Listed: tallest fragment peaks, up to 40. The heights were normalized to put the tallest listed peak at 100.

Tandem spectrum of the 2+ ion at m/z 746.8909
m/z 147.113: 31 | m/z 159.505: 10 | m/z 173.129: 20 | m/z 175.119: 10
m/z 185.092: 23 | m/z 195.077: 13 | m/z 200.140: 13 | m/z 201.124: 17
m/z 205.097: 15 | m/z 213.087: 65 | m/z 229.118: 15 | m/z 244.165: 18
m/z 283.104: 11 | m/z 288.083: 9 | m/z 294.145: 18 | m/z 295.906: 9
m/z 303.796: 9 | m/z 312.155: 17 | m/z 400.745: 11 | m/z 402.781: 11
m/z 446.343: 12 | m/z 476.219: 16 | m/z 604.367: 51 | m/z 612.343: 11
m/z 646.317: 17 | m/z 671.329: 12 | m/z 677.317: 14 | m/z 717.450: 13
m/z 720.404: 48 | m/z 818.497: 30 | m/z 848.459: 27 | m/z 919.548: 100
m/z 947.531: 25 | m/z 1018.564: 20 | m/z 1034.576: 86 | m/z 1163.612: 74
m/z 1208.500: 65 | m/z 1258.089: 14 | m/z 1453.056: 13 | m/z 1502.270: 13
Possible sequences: {"ETVEDTTISTGLVK": "confident, 99%"}
Modified residues: none
Elemental formula: C63H109N15O26
Bonds covered: 7 of 13
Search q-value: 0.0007
Precursor neutral mass: 1491.767 Da
Residues whose order the peaks leave open: E1-V3, S9-V13
Fragment annotation:
- 147.113: y1
- 604.367: y6
- 717.450: y7
- 818.497: y8
- 919.548: y9
- 1034.576: y10
- 1163.612: y11
- 400.745: y8-H2O^2
- 213.087: b2-H2O
- 312.155: b3-H2O
- 173.129: internal-TV-CO
- 201.124: internal-TV
- 229.118: internal-VE

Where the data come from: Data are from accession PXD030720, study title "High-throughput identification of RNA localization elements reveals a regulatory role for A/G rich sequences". The analysed material came from Mus musculus. Proteins were subjected to digestion with trypsin. Note that the instrument was Q Exactive HF. Fragment m/z values are singly charged equivalents where a charge could be assigned, and as recorded otherwise.